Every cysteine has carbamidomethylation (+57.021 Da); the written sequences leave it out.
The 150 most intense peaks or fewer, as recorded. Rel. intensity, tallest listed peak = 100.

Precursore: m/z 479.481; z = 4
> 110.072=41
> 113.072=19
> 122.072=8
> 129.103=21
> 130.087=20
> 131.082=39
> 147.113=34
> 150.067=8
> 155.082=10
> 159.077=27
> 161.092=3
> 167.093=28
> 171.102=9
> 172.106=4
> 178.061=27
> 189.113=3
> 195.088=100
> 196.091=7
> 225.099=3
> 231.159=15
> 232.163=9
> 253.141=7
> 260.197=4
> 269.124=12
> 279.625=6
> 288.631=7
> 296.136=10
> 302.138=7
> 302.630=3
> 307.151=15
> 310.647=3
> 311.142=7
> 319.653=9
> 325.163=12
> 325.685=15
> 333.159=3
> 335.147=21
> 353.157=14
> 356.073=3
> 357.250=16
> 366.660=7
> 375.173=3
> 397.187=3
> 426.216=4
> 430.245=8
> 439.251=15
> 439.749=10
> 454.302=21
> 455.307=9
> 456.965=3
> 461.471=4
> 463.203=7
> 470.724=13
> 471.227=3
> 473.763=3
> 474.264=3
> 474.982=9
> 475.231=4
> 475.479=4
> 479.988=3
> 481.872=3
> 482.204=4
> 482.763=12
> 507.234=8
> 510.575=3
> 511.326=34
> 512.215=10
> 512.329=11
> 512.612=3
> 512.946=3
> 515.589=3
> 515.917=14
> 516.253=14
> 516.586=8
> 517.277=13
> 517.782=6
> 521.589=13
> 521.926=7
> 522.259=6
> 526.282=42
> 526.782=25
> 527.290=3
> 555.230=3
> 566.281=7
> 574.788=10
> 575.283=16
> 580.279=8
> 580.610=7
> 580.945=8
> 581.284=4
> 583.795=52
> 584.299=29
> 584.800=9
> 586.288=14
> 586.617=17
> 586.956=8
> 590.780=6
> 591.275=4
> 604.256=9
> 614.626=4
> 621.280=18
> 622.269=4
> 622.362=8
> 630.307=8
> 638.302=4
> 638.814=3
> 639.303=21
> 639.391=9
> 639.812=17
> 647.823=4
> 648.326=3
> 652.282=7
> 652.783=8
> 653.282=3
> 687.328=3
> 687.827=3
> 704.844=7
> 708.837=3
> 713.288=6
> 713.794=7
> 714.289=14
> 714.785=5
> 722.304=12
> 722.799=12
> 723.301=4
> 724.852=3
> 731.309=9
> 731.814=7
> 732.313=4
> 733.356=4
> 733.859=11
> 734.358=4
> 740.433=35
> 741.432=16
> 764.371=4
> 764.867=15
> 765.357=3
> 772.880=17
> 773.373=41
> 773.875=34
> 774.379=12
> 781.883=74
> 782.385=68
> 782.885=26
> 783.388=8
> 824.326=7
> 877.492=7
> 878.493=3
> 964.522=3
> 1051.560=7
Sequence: GTGHPGNQDSSHTQGPPLK [very strong, 99%]
Elemental formula: C79H123N27O29; Calculated monoisotopic mass: 1913.8980 Da; Protein's organism: Homo sapiens; Order not fixed by the main ion series: G1-T2, G3-H4
Annotation: Imm-H = 110.072 | y1-H2O = 129.103 | y1-NH3 = 130.087 | a2 = 131.082 | y1 = 147.113 | int. PG = 155.082 | b2 = 159.077 | int. GH-CO = 167.093 | int. GH = 195.088 | int. GH isotope = 196.091 | int. SH = 225.099 | y2 = 260.197 | int. PGN = 269.124 | int. TGH = 296.136 | b7-H2O^2+ = 302.138 | b7-NH3^2+ = 302.630 | b7^2+ = 311.142 | a4 = 325.163 | b4-H2O = 335.147 | b4 = 353.157 | y3 = 357.250 | b8-NH3^2+ = 366.660 | b8^2+ = 375.173 | int. PGNQ = 397.187 | y8-H2O^2+ = 430.245 | y8^2+ = 439.251 | y8^2+ isotope = 439.749 | y4 = 454.302 | y4 isotope = 455.307 | y9-H2O^2+ = 473.763 | prec-H2O^4+ = 474.982 | prec-NH3^4+ = 475.231 | prec-NH3^4+ isotope = 475.479 | y9^2+ = 482.763 | b6 = 507.234 | y5 = 511.326 | int. PGNQD = 512.215 | y5 isotope = 512.329 | y10-H2O^2+ = 517.277 | y10-H2O^2+ isotope = 517.782 | y15^3+ = 521.589 | y15^3+ isotope = 521.926 | y15^3+ 2nd isotope = 522.259 | y10^2+ = 526.282 | y10^2+ isotope = 526.782 | y11-H2O^2+ = 574.788 | y11-NH3^2+ = 575.283 | y11^2+ = 583.795 | y11^2+ isotope = 584.299 | y11^2+ 2nd isotope = 584.800 | y17^3+ = 586.288 | y17^3+ isotope = 586.617 | y17^3+ 2nd isotope = 586.956 | b7 = 621.280 | y6-NH3 = 622.362 | y12-H2O^2+ = 638.814 | y6 = 639.391 | y12^2+ = 647.823 | y12^2+ isotope = 648.326 | y13^2+ = 704.844 | b15-H2O^2+ = 722.304 | b15-H2O^2+ isotope = 722.799 | b15-H2O^2+ 2nd isotope = 723.301 | y14-NH3^2+ = 724.852 | b15^2+ = 731.309 | b15^2+ isotope = 731.814 | b15^2+ 2nd isotope = 732.313 | y14^2+ = 733.356 | y7 = 740.433 | y7 isotope = 741.432 | y15-H2O^2+ = 772.880 | y15-NH3^2+ = 773.373 | y15-NH3^2+ isotope = 773.875 | y15-NH3^2+ 2nd isotope = 774.379 | y15^2+ = 781.883 | y15^2+ isotope = 782.385 | y15^2+ 2nd isotope = 782.885 | y15^2+ 3rd isotope = 783.388 | y8 = 877.492 | y8 isotope = 878.493 | y9 = 964.522 | y10 = 1051.560

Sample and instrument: The sample under study is from Homo sapiens. For these spectra the fragmentation method was HCD.